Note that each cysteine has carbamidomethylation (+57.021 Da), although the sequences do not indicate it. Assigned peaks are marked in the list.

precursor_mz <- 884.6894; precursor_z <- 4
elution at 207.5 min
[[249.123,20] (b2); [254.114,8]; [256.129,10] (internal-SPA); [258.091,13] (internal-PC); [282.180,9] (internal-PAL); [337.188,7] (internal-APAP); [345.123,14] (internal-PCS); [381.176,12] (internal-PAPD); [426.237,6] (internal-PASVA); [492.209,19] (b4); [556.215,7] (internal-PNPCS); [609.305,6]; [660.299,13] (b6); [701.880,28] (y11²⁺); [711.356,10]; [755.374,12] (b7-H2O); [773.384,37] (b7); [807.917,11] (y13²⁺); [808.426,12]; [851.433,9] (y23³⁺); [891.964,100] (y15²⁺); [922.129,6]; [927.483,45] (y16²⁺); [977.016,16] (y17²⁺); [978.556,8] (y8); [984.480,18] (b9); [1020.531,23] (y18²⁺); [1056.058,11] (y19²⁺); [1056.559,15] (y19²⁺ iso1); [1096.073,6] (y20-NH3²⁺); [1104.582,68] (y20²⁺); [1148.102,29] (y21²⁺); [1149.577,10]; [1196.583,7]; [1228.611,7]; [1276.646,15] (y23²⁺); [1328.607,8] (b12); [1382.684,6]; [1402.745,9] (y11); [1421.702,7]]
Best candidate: FTDQPALPNPCSPASVAPAPDWTHPLPWGRPR
Match confidence: high, 90%
Elemental formula: C161H235N45O44S
Calculated mass: 3534.7255 Da
Error: +0.8 ppm
Intensity explained: 88%
Protein: Rhotekin (RTKN, Q9BST9)
Organism: Homo sapiens
Observed mass: 3534.728 Da
Residues the ladder does not order: F1-T2, D3-Q4, P5-A6, P8-N9, P10-C11, P18-A19, P20-D21, W22-H24, P25-R32

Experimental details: Sampled organism(s): Homo sapiens. How were the ions fragmented? By HCD.